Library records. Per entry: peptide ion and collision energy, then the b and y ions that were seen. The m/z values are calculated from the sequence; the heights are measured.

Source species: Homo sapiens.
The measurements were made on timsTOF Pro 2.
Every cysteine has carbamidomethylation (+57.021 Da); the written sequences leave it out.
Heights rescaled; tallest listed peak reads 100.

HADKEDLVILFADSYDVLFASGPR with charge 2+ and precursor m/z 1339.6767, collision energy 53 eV
452.225  61 "b4"
487.262  97 "y5"
581.268  75 "b5"
696.295  64 "b6"
809.379  28 "b7"
846.483  33 "y8"
908.447  81 "b8"
1021.531  31 "b9"
1124.573  67 "y10"
1397.670  69 "y13"
1544.738  78 "y14"
1657.822  100 "y15"

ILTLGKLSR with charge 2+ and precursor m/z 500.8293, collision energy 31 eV
227.175  16 "b2"
262.151  9 "y2"
328.223  16 "b3"
375.235  14 "y3"
498.329  3 "b5"
503.330  14 "y4"
560.352  100 "y5"
626.424  4 "b6"
673.436  49 "y6"
774.483  95 "y7"
887.567  19 "y8"

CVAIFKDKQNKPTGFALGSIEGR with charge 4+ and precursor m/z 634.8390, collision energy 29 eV
260.106  90 "b2"
309.664  13 "y6^2"
331.143  11 "b3"
361.183  41 "y3"
444.228  24 "b4"
474.267  43 "y4"
475.259  56 "y9^2"
561.299  92 "y5"
591.296  39 "b5"
602.811  39 "b10^2"
602.820  54 "y12^2"
618.321  100 "y6"
715.385  11 "b12^2"
731.405  43 "y7"
787.918  76 "y15^2"
802.442  14 "y8"
834.418  54 "b7"
903.472  28 "b16^2"
949.510  26 "y9"
960.014  73 "b17^2"
988.525  22 "b18^2"

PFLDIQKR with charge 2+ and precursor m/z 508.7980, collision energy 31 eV
303.214  38 "y2"
473.239  17 "b4"
544.357  43 "y4"
659.383  83 "y5"
772.468  100 "y6"
919.536  39 "y7"

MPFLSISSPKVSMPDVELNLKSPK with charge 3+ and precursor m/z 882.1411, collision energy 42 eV
244.166  25 "y2"
331.198  21 "y3"
376.169  30 "b3"
459.293  23 "y4"
489.253  32 "b4"
514.311  33 "y9^2"
572.377  17 "y5"
576.285  27 "b5"
594.328  32 "b11^2"
620.351  46 "y11^2"
637.844  25 "b12^2"
685.871  8 "y12^2"
686.420  42 "y6"
776.401  22 "b7"
778.921  27 "y14^2"
799.504  39 "y7"
863.433  9 "b8"
891.495  12 "y16^2"
923.460  19 "b17^2"
928.546  18 "y8"
978.527  8 "y18^2"
1027.615  16 "y9"
1035.069  100 "y19^2"
1078.585  28 "y20^2"
1088.581  28 "b10"
1135.127  24 "y21^2"
1142.642  16 "y10"
1187.649  7 "b11"
1201.129  21 "b22^2"
1208.661  17 "y22^2"
1239.694  45 "y11"
1257.188  27 "y23^2"
1370.735  15 "y12"
1405.722  19 "b13"
1457.767  7 "y13"

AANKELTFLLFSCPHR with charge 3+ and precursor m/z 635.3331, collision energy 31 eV
402.185  47 "y6^2"
409.231  28 "y3"
438.235  26 "b8^2"
458.727  24 "y7^2"
494.777  71 "b9^2"
569.261  46 "y4"
656.293  12 "y5"
728.394  23 "b7"
803.362  46 "y6"
875.462  50 "b8"
916.446  100 "y7"
1248.699  11 "b11"

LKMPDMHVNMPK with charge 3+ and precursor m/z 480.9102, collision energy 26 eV
375.206  67 "y3"
428.712  52 "y7^2"
486.225  88 "y8^2"
489.249  45 "y4"
534.752  100 "y9^2"
585.307  29 "b5"
588.317  59 "y5"
600.272  49 "y10^2"
725.376  96 "y6"
853.406  32 "b7"
971.444  29 "y8"
1068.496  79 "y9"

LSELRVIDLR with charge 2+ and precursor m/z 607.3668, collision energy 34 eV
288.203  100 "y2"
330.166  37 "b3"
403.230  42 "y3"
516.314  23 "y4"
599.351  8 "b5"
615.382  8 "y5"
698.420  9 "b6"
811.504  21 "b7"
926.531  50 "b8"
1039.615  17 "b9"

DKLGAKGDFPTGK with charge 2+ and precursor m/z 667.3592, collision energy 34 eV
305.182  18 "y3"
357.213  18 "b3"
402.235  54 "y4"
414.235  31 "b4"
485.272  8 "b5"
549.303  100 "y5"
613.367  36 "b6"
664.330  16 "y6"
721.352  18 "y7"
785.415  19 "b8"
849.446  47 "y8"
920.484  46 "y9"
932.484  26 "b9"
977.505  38 "y10"
1090.589  19 "y11"
1130.584  8 "b11"

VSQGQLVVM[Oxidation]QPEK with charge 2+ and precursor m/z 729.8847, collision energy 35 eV
315.166  36 "b3"
372.188  53 "b4"
373.208  100 "y3"
500.246  78 "b5"
501.267  65 "y4"
613.330  57 "b6"
648.302  29 "y5"
712.399  28 "b7"
747.371  38 "y6"
846.439  62 "y7"
959.523  79 "y8"
1086.561  29 "b10"
1087.582  37 "y9"
1144.603  43 "y10"
1272.662  39 "y11"

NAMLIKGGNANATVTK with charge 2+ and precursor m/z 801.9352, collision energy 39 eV
186.087  44 "b2"
317.128  100 "b3"
347.229  51 "y3"
430.212  73 "b4"
448.277  11 "y4"
519.314  34 "y5"
543.296  35 "b5"
633.357  9 "y6"
671.391  31 "b6"
875.458  30 "y9"
899.477  32 "b9"
932.480  28 "y10"
970.514  11 "b10"
1060.575  45 "y11"
1084.557  33 "b11"
1155.594  44 "b12"
1173.659  24 "y12"
1286.743  27 "y13"
1417.783  8 "y14"